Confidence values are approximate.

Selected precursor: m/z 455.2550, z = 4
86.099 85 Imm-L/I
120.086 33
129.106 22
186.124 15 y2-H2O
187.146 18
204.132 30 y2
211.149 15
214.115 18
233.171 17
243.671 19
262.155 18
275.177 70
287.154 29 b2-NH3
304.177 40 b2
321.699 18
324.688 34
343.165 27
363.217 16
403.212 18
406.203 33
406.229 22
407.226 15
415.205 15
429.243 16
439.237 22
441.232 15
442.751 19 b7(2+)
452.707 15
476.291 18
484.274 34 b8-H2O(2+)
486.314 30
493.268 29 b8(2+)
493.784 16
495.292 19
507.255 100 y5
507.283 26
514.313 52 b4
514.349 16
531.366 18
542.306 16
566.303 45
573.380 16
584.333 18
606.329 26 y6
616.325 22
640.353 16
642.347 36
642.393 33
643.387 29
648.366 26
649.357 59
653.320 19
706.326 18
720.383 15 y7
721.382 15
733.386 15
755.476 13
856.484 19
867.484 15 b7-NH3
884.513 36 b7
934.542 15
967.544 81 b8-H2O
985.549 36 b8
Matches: {"FRPLQLETINVTMAGK": 0.99}
Elemental formula: C81H136N22O23S
Cleavages seen: 8 of 15
Source protein: ATP-dependent DNA helicase Q1 (RECQL, P46063)
Position in protein: 92-107
Species: Homo sapiens
Observed mass: 1816.991 Da

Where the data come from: Sample: Homo sapiens. The sample: material: induced pluripotent stem cells; strain: 32R1-P32. The sample was digested using trypsin. These spectra were measured on TripleTOF 5600.